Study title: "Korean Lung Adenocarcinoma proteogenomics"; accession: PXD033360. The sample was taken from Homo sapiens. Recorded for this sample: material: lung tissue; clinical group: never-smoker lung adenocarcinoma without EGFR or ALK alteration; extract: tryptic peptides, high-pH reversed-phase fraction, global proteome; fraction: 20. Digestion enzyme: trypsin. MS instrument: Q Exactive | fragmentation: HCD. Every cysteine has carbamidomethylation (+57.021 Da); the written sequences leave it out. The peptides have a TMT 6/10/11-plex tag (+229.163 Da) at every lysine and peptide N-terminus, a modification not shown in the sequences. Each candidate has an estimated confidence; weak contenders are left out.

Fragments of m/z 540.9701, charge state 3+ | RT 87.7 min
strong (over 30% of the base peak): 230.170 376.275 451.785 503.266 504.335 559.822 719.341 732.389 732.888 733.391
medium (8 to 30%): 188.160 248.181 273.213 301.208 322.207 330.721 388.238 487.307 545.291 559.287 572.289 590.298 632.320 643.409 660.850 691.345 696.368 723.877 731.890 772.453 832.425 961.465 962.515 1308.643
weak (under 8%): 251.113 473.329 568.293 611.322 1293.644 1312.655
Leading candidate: ASDSELERQK, 99%
PTMs: only the fixed ones | Mass error: +0.0 ppm | Matched intensity: 59% | Backbone bonds with an ion: 9 of 9 | Protein match: Plectin (PLEC, Q15149) | Neutral mass: 1619.888 Da | Stretches of unproven order: none
Peaks accounted for: y1 376.275, y2 504.335, y3²⁺ 330.721, y5²⁺ 451.785, y7²⁺ 559.822, y9²⁺ 660.850, b1 301.208, b2 388.238, b3 503.266, b4 590.298, b5 719.341, b6 832.425, b7 961.465, b8²⁺ 559.287, y2-NH3 487.307, y3-NH3 643.409, y3-NH3²⁺ 322.207, y4-NH3 772.453, b4-H2O 572.289, a1 273.213, a5 691.345, tag ion 230.170